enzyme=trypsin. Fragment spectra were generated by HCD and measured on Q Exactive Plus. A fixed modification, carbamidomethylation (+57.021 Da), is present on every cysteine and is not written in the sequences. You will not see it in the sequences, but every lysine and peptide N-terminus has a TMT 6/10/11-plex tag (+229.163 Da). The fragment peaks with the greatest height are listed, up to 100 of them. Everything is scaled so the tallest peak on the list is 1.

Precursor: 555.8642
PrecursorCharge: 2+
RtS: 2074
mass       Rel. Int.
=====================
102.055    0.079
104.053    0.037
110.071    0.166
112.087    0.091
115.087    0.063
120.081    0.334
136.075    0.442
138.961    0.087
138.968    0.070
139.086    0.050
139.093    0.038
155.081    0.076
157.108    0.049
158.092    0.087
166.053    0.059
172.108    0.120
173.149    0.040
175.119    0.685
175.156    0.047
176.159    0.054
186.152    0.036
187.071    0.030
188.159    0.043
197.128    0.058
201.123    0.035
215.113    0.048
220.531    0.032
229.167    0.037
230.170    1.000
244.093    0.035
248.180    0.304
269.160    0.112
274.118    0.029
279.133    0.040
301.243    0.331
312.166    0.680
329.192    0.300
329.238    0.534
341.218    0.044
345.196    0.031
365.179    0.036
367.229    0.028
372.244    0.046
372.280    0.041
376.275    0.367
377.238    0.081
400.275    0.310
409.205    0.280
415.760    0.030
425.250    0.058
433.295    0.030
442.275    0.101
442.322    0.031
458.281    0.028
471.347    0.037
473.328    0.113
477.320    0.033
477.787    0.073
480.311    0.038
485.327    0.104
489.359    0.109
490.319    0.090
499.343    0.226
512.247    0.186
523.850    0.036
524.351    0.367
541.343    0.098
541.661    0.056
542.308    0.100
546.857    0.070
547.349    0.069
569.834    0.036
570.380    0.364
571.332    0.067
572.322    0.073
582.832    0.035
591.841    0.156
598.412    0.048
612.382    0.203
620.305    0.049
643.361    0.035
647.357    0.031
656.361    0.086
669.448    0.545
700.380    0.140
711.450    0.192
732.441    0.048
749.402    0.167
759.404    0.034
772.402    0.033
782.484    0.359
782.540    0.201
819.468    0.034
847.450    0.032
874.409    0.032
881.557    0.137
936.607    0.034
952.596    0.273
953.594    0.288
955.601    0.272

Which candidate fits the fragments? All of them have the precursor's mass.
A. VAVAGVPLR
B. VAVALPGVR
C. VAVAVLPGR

Answer: C (VAVAVLPGR). b and y ions matched: 10 for A, 10 for B and 13 for C.

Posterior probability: 0.99
Fragment assignments: [(175.119, "y1"), (329.192, "y3"), (442.275, "y4"), (541.343, "y5"), (612.382, "y6"), (711.450, "y7"), (782.484, "y8"), (329.238, "b1"), (400.275, "b2"), (499.343, "b3"), (570.380, "b4"), (669.448, "b5"), (936.607, "b8"), (157.108, "y1-H2O"), (158.092, "y1-NH3"), (215.113, "y2-NH3"), (312.166, "y3-NH3"), (425.250, "y4-NH3"), (301.243, "a1"), (372.280, "a2"), (471.347, "a3"), (546.857, "p-H2O++"), (547.349, "p-NH3++"), (155.081, "internal PG"), (341.218, "internal AVAV"), (112.087, "immonium R-NH3"), (230.170, "cleaved tag")]